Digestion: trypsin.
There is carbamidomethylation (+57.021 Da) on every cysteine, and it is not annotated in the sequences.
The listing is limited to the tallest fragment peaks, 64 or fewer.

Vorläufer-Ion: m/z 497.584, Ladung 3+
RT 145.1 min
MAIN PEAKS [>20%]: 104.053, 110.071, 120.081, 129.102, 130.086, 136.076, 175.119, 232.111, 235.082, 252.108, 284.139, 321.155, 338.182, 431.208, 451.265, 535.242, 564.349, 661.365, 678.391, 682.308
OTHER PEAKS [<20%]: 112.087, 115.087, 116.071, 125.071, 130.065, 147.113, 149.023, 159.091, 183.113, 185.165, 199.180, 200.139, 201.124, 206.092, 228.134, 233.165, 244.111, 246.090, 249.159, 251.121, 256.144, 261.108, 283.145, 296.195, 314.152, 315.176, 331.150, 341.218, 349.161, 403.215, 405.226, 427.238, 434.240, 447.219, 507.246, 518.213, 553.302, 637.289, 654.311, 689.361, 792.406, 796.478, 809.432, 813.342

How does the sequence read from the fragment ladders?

The precursor, m/z 497.584 with charge state 3+, has neutral mass 1489.730 Da.

y ions in order from the C-terminus, measured from water plus a proton (19.018):
y1 175.119: +156.101 = R
y2 338.182: +163.063 = Y
y3 451.265: +113.083 = L/I
y4 564.349: +113.084 = L/I
y5 678.391: +114.042 = N
y6 809.432: +131.041 = M
From the final y ion to the full peptide (MH+): 681.31 = residues not identified by this step

Starting from a proton (1.007), the b series reads from the N-terminus:
b2 252.108: +251.101 = a gap that could be H + N
b3 349.161: +97.053 = P
b4 535.242: +186.081 = W
b5 682.308: +147.066 = F
b6 813.342: +131.034 = M

Sequence with mass gaps: {251.101}PWFMNLLYR. L stands for leucine or isoleucine, which have the same mass.

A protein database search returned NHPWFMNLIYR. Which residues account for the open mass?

- NH: calculated 251.102, observed 251.101
The whole peptide comes to 1489.729 Da, against 1489.730 measured.

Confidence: secure
Annotated peaks:
y1: 175.119
y2: 338.182
y3: 451.265
y4: 564.349
y5: 678.391
y6: 809.432
b2: 252.108
b3: 349.161
b4: 535.242
b5: 682.308
b6: 813.342
y2-17: 321.155
y3-17: 434.240
y5-17: 661.365
y6-17: 792.406
b2-17: 235.082
b3-18: 331.150
b4-17: 518.213
a4: 507.246
a5: 654.311
int(NL-28): 200.139
int(NL): 228.134
int(MN): 246.090
int(PW-28): 256.144
int(PW): 284.139
int(NLI): 341.218
int(PWF): 431.208
Imm-M: 104.053
Imm-H: 110.071
Imm-R-17: 112.087
Imm-F: 120.081
Imm-Y: 136.076
Imm-W: 159.091